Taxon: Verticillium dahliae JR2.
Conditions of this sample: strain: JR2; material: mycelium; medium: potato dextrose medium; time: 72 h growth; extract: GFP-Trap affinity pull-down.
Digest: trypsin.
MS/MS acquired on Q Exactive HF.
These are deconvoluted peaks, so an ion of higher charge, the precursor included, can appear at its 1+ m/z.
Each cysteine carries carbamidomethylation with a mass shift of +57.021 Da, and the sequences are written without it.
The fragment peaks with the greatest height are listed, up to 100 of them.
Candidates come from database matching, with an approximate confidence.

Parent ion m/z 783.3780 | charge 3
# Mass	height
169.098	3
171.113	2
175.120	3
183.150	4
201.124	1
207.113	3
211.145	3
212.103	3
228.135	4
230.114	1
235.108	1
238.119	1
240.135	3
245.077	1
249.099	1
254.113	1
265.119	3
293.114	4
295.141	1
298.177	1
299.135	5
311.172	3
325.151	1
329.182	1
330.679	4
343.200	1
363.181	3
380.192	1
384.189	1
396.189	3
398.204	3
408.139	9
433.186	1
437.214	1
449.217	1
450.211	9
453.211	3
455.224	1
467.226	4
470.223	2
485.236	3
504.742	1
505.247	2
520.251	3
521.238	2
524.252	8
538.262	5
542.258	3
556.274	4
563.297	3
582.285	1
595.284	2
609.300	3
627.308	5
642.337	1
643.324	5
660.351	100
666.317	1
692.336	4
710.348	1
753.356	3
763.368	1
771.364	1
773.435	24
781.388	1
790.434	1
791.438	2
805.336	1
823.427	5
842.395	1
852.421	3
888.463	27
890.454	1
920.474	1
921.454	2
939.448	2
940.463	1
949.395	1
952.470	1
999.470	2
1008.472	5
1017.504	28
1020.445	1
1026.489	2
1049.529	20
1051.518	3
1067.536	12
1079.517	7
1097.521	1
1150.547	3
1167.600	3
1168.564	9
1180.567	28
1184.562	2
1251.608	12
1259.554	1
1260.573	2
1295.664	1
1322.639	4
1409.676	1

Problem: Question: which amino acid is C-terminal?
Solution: R, arginine.

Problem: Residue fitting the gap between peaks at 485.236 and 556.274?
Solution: With a residue mass of 71.037, alanine (A) matches the gap of 71.038.

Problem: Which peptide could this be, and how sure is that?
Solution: AASSPAAASGPASAAYEDIPISGMR [secure, 99%]

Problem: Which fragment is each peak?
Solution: int PA at 169.10; y1 at 175.12; int IP-28 at 183.15; int IS at 201.12; int AY-28 at 207.11; int IP at 211.15; b3-18 at 212.10; b3 at 230.11; int AY at 235.11; int PAA at 240.14; int ED at 245.08; int YE-28 at 265.12; int YE at 293.11; int PIS at 298.18; b4-18 at 299.14; int PAAA at 311.17; y6(2+) at 330.68; y3 at 363.18; b5-18 at 396.19; int PAAAS at 398.20; int YED at 408.14; y4-17 at 433.19; y4 at 450.21; int PAAASG at 455.22; b6-18 at 467.23; b6 at 485.24; b7-18 at 538.26; b7 at 556.27; y5 at 563.30; b8-18 at 609.30; b8 at 627.31; y6-18 at 642.34; y6-17 at 643.32; y6 at 660.35; b10-18 at 753.36; b10 at 771.36; y7 at 773.44; y8 at 888.46; b12 at 939.45; b13-18 at 1008.47; y9 at 1017.50; b13 at 1026.49; b14-18 at 1079.52; b14 at 1097.52; b15-18 at 1150.55; b15 at 1168.56; y10 at 1180.57; y11 at 1251.61; y12 at 1322.64; y13 at 1409.68

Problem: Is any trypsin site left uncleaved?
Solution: No.